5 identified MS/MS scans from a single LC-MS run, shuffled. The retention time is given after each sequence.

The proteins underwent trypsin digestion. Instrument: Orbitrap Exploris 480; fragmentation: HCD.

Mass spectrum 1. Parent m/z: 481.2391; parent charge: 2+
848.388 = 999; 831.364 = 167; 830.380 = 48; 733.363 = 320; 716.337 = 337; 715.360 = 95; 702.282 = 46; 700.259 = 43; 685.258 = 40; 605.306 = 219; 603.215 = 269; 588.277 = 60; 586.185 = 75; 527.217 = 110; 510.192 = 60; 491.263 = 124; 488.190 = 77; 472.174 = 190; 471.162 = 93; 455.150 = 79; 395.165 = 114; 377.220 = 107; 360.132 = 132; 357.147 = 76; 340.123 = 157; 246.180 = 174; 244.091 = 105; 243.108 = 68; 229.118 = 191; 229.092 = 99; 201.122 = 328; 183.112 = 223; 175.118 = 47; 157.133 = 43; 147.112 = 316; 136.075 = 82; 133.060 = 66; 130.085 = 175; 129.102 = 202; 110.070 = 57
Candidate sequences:
1. IDQNNMVK, probability 99%
Matched peaks: 129.102 = y1-H2O, 130.085 = y1-NH3, 147.112 = y1, 201.122 = a2, 229.092 = internal NN, 229.118 = b2, 243.108 = internal QN, 244.091 = internal DQ, 246.180 = y2, 357.147 = internal QNN, 360.132 = internal NNM, 377.220 = y3, 472.174 = internal DQNN, 488.190 = internal QNNM, 491.263 = y4, 588.277 = y5-NH3, 605.306 = y5, 716.337 = y6-NH3, 733.363 = y6, 830.380 = y7-H2O, 831.364 = y7-NH3, 848.388 = y7
RT (min): 17.3

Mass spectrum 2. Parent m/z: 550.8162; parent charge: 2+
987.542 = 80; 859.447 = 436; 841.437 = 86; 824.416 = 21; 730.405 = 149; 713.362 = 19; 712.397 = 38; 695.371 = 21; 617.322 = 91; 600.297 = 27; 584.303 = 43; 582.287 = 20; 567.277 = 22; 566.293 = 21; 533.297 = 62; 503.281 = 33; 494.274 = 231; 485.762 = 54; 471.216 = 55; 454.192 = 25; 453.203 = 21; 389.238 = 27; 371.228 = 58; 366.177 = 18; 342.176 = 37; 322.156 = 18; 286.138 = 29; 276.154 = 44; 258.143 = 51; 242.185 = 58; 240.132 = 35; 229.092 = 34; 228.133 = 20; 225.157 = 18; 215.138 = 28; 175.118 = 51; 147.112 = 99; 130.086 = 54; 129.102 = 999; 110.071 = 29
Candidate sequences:
1. IKEINNLEK, probability 99%
Matched peaks: 129.102 = y1-H2O, 130.086 = y1-NH3, 147.112 = y1, 225.157 = b2-NH3, 228.133 = internal IN, 229.092 = internal NN, 242.185 = b2, 258.143 = y2-H2O, 276.154 = y2, 342.176 = internal INN, 371.228 = b3, 389.238 = y3, 471.216 = internal EINN, 485.762 = y8-NH3(2+), 494.274 = y8(2+), 503.281 = y4, 600.297 = y5-NH3, 617.322 = y5, 695.371 = b6-NH3, 712.397 = b6, 730.405 = y6, 841.437 = y7-H2O, 859.447 = y7, 987.542 = y8
RT (min): 19.6

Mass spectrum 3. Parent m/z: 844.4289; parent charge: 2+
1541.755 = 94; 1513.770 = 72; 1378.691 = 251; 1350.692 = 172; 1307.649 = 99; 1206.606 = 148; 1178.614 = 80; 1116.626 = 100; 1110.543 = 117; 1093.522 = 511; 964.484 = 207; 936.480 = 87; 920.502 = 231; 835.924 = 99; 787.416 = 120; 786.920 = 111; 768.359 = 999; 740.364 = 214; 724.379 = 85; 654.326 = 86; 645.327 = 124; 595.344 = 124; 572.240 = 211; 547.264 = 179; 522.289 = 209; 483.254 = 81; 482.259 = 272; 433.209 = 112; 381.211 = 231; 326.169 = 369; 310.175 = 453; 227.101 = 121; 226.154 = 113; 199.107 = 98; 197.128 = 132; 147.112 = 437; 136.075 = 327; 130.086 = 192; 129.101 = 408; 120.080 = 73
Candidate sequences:
1. DRGNEPVPVEITAYK, probability 99%
Matched peaks: 129.101 = y1-H2O, 130.086 = y1-NH3, 136.075 = immonium Y, 147.112 = y1, 197.128 = internal PV, 199.107 = internal EP-CO, 227.101 = internal EP, 310.175 = y2, 326.169 = internal EPV, 381.211 = y3, 433.209 = b8(2+), 482.259 = y4, 522.289 = internal PVPVE, 547.264 = b10(2+), 572.240 = b5, 595.344 = y5, 645.327 = b12-H2O(2+), 654.326 = b12(2+), 724.379 = y6, 740.364 = a7, 768.359 = b7, 786.920 = y14(2+), 787.416 = y14(2+) isotope, 835.924 = prec-NH3(2+), 920.502 = y8, 936.480 = a9, 964.484 = b9, 1093.522 = b10, 1116.626 = y10, 1178.614 = a11, 1206.606 = b11, 1307.649 = b12, 1350.692 = a13, 1378.691 = b13, 1541.755 = b14
RT (min): 33.2

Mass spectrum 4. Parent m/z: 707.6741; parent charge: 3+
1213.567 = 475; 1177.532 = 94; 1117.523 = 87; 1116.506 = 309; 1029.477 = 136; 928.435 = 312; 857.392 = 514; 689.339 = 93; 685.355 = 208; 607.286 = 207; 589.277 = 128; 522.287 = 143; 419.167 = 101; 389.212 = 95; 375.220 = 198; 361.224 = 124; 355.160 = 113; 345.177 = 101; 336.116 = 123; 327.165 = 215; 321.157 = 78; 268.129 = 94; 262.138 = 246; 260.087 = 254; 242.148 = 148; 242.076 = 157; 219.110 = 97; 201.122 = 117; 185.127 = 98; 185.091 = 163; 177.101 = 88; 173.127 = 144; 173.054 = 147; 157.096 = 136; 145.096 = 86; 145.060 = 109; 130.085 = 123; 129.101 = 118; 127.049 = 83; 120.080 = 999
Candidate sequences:
1. GDSLFALGFPSTAGDYFLDK, probability 99%
Matched peaks: 120.080 = immonium F, 129.101 = y1-H2O, 130.085 = y1-NH3, 145.060 = a2, 157.096 = internal PS-CO, 173.054 = b2, 173.127 = internal SL-CO, 185.091 = internal PS, 185.127 = internal AL, 201.122 = internal SL, 219.110 = internal FA, 242.076 = b3-H2O, 242.148 = internal ALG, 260.087 = b3, 262.138 = y2, 336.116 = internal GDY, 355.160 = b4-H2O, 375.220 = y3, 389.212 = internal FALG, 522.287 = y4, 607.286 = y11(2+), 685.355 = y5, 857.392 = y7, 928.435 = y8, 1029.477 = y9, 1116.506 = y10, 1213.567 = y11
RT (min): 52.9

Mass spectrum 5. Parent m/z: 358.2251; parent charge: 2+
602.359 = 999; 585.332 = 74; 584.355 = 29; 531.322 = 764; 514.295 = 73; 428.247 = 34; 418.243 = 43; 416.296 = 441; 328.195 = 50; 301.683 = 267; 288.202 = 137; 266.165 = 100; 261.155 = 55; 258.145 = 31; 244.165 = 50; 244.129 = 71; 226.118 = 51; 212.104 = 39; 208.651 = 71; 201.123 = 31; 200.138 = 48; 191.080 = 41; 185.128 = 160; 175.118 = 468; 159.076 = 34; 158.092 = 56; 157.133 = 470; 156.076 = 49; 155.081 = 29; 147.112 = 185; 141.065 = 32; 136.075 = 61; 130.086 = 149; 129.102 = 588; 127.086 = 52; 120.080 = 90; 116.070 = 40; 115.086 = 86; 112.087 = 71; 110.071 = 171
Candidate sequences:
1. IALSVGR, probability 90%
Matched peaks: 112.087 = immonium R-NH3, 157.133 = a2, 158.092 = y1-NH3, 175.118 = y1, 185.128 = b2, 201.123 = internal LS, 226.118 = internal SVG-H2O, 244.129 = internal SVG, 266.165 = y5(2+), 301.683 = y6(2+), 418.243 = y4, 514.295 = y5-NH3, 531.322 = y5, 585.332 = y6-NH3, 602.359 = y6
RT (min): 13.5